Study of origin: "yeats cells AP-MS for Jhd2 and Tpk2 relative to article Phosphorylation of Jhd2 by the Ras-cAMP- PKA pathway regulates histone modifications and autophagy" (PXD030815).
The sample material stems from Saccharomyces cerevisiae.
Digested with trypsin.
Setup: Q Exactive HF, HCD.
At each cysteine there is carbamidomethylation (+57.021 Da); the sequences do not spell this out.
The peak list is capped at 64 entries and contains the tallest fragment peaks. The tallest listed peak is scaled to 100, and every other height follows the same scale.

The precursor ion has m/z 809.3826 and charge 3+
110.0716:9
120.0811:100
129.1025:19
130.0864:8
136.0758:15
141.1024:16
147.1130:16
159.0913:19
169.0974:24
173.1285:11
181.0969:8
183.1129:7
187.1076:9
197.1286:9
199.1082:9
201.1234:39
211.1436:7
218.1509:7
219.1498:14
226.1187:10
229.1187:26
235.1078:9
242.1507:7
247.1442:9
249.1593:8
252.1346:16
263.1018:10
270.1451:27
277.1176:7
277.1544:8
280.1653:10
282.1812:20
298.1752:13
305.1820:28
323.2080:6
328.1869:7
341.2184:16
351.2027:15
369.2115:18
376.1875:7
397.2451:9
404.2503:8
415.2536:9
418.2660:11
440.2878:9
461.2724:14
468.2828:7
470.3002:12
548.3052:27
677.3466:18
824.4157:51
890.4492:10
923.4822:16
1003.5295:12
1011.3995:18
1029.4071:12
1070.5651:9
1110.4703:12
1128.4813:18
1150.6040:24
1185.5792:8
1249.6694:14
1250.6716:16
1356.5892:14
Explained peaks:
- y1, 147.1130
- y3, 305.1820
- y4, 404.2503
- y5, 461.2724
- y6, 548.3052
- y7, 677.3466
- y8, 824.4157
- y9, 923.4822
- y11, 1185.5792
- b2, 229.1187
- b10, 1029.4071
- b11, 1128.4813
- b13, 1356.5892
- y1-18, 129.1025
- y1-17, 130.0864
- b10-18, 1011.3995
- b11-18, 1110.4703
- a2, 201.1234
- internal-SV-18, 169.0974
- internal-SV, 187.1076
- internal-FV-28, 219.1498
- internal-DF-28, 235.1078
- internal-FV, 247.1442
- internal-DF, 263.1018
- internal-FE, 277.1176
- internal-VLD, 328.1869
- internal-LDF, 376.1875
- imm(H), 110.0716
- imm(F), 120.0811
Possible identities:
#1 DIDGTHSDTSVLDFVFESGVGTK (prob. 99%)
PTMs: none | Formula: C105H160N26O40 | Monoisotopic mass: 2425.1285 Da | Share of listed intensity explained: 57% | Source protein: Elongation factor 3A (YEF3, P16521) | Residues: 498-520 | Organism: Saccharomyces cerevisiae | Precursor neutral mass: 2425.126 Da | Stretches of unproven order: D1-I2, D3-S10, G21-T22